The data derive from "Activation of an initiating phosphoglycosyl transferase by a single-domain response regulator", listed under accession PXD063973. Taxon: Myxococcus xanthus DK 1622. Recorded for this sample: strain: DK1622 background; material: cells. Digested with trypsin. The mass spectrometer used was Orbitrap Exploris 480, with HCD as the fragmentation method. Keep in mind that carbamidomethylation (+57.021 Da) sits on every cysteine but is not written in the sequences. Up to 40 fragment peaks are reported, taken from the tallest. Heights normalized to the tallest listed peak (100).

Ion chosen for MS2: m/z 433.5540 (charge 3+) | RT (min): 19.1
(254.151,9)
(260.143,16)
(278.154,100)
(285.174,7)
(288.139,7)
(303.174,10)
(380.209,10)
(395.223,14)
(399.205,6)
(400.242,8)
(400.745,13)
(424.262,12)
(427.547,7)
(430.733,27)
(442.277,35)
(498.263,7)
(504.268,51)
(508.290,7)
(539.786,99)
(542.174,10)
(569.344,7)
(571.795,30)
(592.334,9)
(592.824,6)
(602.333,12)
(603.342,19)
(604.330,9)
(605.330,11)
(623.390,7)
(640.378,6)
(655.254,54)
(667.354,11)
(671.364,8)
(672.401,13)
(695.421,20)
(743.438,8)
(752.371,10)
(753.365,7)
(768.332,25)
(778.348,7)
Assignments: 380.209 -> y6++; 427.547 -> precursor-H2O+++; 430.733 -> y7++; 504.268 -> y8++; 539.786 -> y9++
Candidate: GYAFTAEDLRR, fairly confident
Molecular formula: C57H87N17O18
Calculated monoisotopic mass: 1297.6415 Da